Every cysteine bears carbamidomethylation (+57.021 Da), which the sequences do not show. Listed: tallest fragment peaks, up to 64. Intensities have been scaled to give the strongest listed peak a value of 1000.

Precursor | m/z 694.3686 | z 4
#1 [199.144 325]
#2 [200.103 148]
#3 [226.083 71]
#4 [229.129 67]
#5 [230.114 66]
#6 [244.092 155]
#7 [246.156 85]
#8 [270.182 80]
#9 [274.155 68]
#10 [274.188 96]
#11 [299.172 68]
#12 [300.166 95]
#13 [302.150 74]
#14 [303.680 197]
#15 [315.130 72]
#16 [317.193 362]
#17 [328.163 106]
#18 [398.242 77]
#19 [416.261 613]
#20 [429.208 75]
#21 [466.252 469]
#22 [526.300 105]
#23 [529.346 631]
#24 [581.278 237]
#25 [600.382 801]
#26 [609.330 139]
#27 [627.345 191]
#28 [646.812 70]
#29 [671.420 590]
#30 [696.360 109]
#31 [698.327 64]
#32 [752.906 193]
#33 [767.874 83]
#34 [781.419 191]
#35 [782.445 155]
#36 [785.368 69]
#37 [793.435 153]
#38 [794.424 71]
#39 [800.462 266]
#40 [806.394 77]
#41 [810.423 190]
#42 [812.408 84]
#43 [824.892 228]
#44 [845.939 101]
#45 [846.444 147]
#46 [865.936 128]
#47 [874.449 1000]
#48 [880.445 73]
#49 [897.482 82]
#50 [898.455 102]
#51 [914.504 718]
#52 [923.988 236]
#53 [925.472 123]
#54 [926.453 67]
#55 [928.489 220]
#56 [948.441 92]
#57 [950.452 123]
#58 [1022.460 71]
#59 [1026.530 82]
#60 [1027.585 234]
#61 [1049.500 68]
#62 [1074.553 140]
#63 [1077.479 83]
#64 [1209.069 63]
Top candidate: VVAQQTPGFVGADLENVLNEAALVAAR + a sodium ion in place of a proton (+21.982 Da) (site open) (prob. 90%)
Source protein: ATP-dependent zinc metalloprotease FtsH (ftsH, A0AAX1K1F0) | Location: 382-408 | Measured neutral mass: 2773.445 Da
Fragment ions: 246.156 (y2) | 317.193 (y3) | 416.261 (y4) | 529.346 (y5) | 600.382 (y6) | 671.420 (y7) | 800.462 (y8) | 914.504 (y9) | 1027.585 (y10) | 696.360 (y13^2) | 752.906 (y14^2) | 810.423 (y15^2) | 845.939 (y16^2) | 874.449 (y17^2) | 923.988 (y18^2) | 1074.553 (y21^2) | 199.144 (b2) | 270.182 (b3) | 398.242 (b4) | 526.300 (b5) | 627.345 (b6) | 781.419 (b8) | 928.489 (b9) | 229.129 (y2-NH3) | 300.166 (y3-NH3) | 782.445 (y8-H2O) | 897.482 (y9-NH3) | 865.936 (y17-NH3^2) | 609.330 (b6-H2O) | 200.103 (internal AQ) | 226.083 (internal NE-H2O) | 230.114 (internal QT) | 244.092 (internal NE) | 299.172 (internal VAQ) | 302.150 (internal PGF) | 315.130 (internal NEA) | 328.163 (internal AQQ) | 429.208 (internal AQQT) | 846.444 (y16^2 M+1)

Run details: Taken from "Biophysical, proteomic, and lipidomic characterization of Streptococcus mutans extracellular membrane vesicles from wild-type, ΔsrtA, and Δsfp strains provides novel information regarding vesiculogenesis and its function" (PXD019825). Derived from Streptococcus mutans serotype C. Sample details: material: cytoplasmic membrane; medium: Terleckyj defined medium; genotype: wild type. Proteolysis was carried out with trypsin. Which instrument? Q Exactive HF.